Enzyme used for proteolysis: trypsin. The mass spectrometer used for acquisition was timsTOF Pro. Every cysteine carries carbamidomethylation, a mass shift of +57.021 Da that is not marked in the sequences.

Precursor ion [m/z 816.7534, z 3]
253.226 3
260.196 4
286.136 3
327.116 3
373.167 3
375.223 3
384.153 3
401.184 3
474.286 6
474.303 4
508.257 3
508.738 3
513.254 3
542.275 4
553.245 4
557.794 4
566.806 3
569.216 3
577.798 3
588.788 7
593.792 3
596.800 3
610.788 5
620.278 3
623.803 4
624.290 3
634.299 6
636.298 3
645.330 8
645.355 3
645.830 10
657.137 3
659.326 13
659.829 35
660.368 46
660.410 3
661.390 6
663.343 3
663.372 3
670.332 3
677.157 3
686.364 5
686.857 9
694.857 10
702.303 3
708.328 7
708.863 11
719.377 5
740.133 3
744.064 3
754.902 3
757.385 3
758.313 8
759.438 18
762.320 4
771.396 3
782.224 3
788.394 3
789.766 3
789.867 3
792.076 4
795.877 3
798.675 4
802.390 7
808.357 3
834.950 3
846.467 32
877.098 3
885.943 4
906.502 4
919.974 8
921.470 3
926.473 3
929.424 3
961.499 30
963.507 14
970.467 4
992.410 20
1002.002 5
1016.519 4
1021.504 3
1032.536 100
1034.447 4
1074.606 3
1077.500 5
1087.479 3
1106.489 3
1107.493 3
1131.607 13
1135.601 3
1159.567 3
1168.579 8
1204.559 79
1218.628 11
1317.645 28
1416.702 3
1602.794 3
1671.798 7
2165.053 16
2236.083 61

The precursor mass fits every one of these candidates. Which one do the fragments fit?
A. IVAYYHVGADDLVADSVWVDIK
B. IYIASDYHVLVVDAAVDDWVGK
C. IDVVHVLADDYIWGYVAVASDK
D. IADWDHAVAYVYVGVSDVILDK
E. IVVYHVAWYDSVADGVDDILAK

(A)
b and y ions with a match: 17 for A, 1 for B, 2 for C, 1 for D and 5 for E.

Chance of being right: 0.99
Assigned peaks: y2 (260.196), y3 (375.223), internal WVD (401.184), y4 (474.286), y9-17^2+ (508.257), y10-17^2+ (557.794), b12^2+ (659.326), y5 (660.368), b13^2+ (708.863), y6 (759.438), b17-18^2+ (885.943), y17^2+ (919.974), y8 (961.499), y9 (1032.536), y10 (1131.607), y21-17^2+ (1159.567), b11 (1204.559), b12 (1317.645), b13 (1416.702), b15 (1602.794), b16-18 (1671.798), y19 (2165.053), y20 (2236.083)